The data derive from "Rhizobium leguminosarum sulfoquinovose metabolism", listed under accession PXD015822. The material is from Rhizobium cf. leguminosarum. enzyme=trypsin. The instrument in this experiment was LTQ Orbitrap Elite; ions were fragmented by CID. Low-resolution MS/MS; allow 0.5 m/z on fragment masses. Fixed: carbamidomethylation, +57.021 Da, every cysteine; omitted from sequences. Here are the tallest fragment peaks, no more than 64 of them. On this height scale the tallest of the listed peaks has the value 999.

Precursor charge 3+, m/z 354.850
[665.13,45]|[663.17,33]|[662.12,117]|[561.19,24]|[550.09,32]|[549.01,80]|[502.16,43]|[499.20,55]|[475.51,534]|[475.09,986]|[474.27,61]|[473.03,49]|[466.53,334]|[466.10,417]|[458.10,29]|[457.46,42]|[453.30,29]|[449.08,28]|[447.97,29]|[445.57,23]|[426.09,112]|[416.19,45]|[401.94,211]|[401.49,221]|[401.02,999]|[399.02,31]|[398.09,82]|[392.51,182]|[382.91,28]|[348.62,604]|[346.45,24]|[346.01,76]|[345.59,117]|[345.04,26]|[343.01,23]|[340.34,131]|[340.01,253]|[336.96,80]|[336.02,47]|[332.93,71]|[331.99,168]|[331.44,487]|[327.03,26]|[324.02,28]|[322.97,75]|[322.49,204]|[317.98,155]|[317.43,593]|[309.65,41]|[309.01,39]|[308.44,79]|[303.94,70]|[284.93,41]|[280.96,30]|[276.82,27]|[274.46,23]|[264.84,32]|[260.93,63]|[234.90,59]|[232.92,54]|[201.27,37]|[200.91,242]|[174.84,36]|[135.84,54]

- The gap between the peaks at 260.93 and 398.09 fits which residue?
  Gap: 137.16 | Match: histidine (H) | Residue mass: 137.06

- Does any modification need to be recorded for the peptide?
  The answer is no.

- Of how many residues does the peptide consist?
  The peptide has 8 residues.

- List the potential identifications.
  LFHYTPER 99%

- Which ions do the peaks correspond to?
  200.91 = y3²⁺, 260.93 = b2, 303.94 = y2, 317.43 = y7³⁺, 322.49 = b5-H2O²⁺, 331.44 = b5²⁺, 348.62 = precursor-H2O³⁺, 398.09 = b3, 399.02 = b3 M+1, 401.02 = y3, 401.49 = y6²⁺, 475.09 = y7²⁺, 502.16 = y4, 561.19 = b4, 662.12 = b5, 663.17 = b5 M+1, 665.13 = y5